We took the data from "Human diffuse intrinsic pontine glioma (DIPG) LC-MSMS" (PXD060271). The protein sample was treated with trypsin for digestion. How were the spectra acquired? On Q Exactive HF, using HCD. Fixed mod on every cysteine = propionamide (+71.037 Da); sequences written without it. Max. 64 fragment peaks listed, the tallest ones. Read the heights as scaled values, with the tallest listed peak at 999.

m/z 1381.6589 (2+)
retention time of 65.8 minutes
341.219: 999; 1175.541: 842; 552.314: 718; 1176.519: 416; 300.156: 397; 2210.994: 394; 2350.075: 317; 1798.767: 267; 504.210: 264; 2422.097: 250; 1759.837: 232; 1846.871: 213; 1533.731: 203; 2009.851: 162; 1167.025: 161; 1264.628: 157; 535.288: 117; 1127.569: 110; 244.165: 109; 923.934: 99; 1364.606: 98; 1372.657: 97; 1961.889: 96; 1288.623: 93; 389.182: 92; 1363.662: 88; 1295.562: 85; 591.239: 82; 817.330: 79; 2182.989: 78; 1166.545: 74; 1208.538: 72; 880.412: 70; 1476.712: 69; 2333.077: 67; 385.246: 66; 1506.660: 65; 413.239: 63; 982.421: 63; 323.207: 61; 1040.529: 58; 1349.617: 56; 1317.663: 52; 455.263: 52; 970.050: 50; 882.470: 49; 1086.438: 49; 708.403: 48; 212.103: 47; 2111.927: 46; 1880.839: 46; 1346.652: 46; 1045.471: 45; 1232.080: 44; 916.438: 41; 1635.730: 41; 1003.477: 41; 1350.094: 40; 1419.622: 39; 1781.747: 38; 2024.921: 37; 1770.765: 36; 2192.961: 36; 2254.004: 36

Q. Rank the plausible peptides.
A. ADLIPYQDSPEGPDHSSASSGVPNPPK (99%)

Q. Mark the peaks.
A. int PN at 212.103; y2 at 244.165; b3 at 300.156; y3-H2O at 323.207; y3 at 341.219; a4 at 385.246; int PYQ at 389.182; b4 at 413.239; y4 at 455.263; int PYQD at 504.210; y5-NH3 at 535.288; y5 at 552.314; int PYQDS at 591.239; y7 at 708.403; y18²⁺ at 880.412; y9 at 882.470; b8 at 916.438; y19²⁺ at 923.934; b9 at 1003.477; y11 at 1040.529; y21²⁺ at 1045.471; y12 at 1127.569; y23-H2O²⁺ at 1166.545; y23-NH3²⁺ at 1167.025; y23²⁺ at 1175.541; y24²⁺ at 1232.080; y13 at 1264.628; y25²⁺ at 1288.623; precursor-H2O²⁺ at 1372.657; y15 at 1476.712; y16 at 1533.731; b15 at 1635.730; y18 at 1759.837; y19 at 1846.871; b18 at 1880.839; y20 at 1961.889; b21 at 2111.927; a22 at 2182.989; b22-H2O at 2192.961; b22 at 2210.994; y23 at 2350.075; b24 at 2422.097

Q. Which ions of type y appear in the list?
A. y2, y3, y4, y5, y7, y9, y11, y12, y13, y15, y16, y18, y19, y20, y21, y23, y24 and y25.

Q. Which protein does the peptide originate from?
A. General transcription factor 3C polypeptide 2 (GTF3C2, Q8WUA4), residues 757 to 783.